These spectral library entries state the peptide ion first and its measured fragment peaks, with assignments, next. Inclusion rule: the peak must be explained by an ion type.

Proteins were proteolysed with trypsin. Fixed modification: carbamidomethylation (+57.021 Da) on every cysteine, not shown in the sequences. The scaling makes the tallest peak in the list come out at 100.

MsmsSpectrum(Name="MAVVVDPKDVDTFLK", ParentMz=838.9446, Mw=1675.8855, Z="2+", productMz=[302.148, 373.222, 401.216, 500.284, 508.305, 576.792, 615.312, 722.405, 737.908, 1062.579, 1375.740, 1676.885], rel_int=[5, 2, 6, 4, 5, 1, 3, 1, 6, 3, 4, 100], ion=["b3", "a4", "b4", "b5", "y4", "b11-NH3++", "b6", "y6", "y13++", "y9", "y12", "precursor"])
Est. probability: 98%

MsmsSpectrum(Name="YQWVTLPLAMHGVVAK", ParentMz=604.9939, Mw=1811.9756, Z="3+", productMz=[292.125, 371.210, 414.213, 473.300, 568.342, 577.270, 618.857, 660.307, 668.396, 690.847, 761.426, 812.449, 925.534, 1022.577], rel_int=[65, 33, 19, 35, 29, 38, 49, 26, 24, 16, 40, 100, 17, 97], ion=["b2", "y7++", "internal-QWV", "y5", "y11++", "b4", "y12++", "b5-H2O", "y13++", "b12-NH3++", "y14++", "y8", "y9", "y10"])
Est. probability: 99%